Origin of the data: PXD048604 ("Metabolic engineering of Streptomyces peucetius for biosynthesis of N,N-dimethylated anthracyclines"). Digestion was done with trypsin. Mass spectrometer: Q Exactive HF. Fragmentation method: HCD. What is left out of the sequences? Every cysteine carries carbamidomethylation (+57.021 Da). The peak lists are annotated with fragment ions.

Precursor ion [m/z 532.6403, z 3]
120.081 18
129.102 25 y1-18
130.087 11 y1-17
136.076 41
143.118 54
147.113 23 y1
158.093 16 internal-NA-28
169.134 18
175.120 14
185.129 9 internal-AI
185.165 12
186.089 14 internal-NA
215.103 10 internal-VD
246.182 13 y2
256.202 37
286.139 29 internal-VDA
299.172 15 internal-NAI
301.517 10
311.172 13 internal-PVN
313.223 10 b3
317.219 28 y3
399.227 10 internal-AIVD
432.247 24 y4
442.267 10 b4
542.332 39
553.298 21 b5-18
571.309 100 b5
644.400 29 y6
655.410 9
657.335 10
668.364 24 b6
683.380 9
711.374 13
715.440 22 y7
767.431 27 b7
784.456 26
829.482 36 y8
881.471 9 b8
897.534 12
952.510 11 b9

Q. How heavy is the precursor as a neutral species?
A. It is 1594.899 Da, since (m/z − 1.00728) × 3 gives that value.

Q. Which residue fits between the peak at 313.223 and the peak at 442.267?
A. The match is glutamate (E): gap 129.044, residue mass 129.043.

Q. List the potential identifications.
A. KAIEEPVNAIVDAVK (secure)

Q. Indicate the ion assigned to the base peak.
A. m/z 571.309 is due to b5, that is, the first 5 residues (KAIEE), charge 1+.

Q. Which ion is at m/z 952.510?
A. What appears at m/z 952.510 is b9, namely the first 9 residues (KAIEEPVNA), charge 1+.